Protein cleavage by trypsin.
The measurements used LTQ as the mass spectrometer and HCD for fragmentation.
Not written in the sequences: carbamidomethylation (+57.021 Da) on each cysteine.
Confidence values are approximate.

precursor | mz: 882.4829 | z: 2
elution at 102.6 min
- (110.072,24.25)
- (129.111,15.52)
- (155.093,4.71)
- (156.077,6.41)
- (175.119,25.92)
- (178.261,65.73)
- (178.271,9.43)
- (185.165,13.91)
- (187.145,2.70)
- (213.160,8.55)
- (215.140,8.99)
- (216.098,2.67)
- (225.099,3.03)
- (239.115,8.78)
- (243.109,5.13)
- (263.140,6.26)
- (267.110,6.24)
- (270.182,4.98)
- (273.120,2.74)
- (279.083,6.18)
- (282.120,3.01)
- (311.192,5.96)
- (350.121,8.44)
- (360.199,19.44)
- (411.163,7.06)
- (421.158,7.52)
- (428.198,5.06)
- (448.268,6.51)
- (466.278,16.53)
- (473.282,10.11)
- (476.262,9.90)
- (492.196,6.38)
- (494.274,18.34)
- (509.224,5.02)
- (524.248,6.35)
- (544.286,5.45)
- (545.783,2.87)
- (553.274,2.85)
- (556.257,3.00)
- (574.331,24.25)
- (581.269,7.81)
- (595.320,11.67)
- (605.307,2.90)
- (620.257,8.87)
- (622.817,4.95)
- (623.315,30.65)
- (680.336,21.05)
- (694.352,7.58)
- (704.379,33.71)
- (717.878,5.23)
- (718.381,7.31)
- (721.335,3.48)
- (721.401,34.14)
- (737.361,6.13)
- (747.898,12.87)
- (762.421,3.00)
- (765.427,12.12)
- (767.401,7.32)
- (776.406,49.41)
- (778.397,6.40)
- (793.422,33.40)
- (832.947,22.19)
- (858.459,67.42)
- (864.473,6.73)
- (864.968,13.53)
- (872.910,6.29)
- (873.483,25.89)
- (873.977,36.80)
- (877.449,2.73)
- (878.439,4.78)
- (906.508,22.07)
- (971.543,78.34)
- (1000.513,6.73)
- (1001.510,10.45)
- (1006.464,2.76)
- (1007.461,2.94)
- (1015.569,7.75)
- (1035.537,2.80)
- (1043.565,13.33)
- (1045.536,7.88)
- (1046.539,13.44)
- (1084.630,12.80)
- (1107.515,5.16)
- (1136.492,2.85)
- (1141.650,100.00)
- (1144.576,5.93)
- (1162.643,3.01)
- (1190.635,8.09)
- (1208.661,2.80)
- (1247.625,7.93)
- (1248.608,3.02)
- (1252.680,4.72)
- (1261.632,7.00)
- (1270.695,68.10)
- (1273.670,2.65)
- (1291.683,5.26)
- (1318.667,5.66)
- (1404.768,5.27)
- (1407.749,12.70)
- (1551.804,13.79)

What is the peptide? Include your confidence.
1. VLGSHEGILHFTIGQR	almost certain

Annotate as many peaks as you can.
  110.072 imm(H)
  175.119 y1
  185.165 a2
  187.145 int TI-CO
  213.160 b2
  215.140 int TI
  225.099 int SH
  239.115 int HE-CO
  267.110 int HE
  270.182 b3
  282.120 int GSH
  360.199 y3
  411.163 int GSHE
  466.278 a5
  473.282 y4
  476.262 b5-H2O
  494.274 b5
  574.331 y5
  595.320 a6
  605.307 b6-H2O
  623.315 b6
  680.336 b7
  704.379 y12++
  721.401 y6
  747.898 y13++
  765.427 a8
  767.401 y14-H2O++
  776.406 y14++
  793.422 b8
  832.947 y15++
  858.459 y7
  873.483 precursor-H2O++
  873.977 precursor-NH3++
  906.508 b9
  971.543 y8
  1015.569 a10
  1043.565 b10
  1084.630 y9
  1141.650 y10
  1162.643 a11
  1190.635 b11
  1252.680 y11-H2O
  1270.695 y11
  1273.670 b12-H2O
  1291.683 b12
  1404.768 b13
  1407.749 y12
  1551.804 y14

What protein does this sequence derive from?
tRNA-specific 2-thiouridylase MnmA (mnmA, Q2K4M8), residues 253 to 268.

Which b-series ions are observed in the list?
b2, b3, b5, b6, b7, b8, b9, b10, b11, b12 and b13.

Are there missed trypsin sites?
The peptide contains none.

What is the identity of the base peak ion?
The signal at m/z 1141.650 corresponds to y10, namely the last 10 residues (GILHFTIGQR), charge 1+.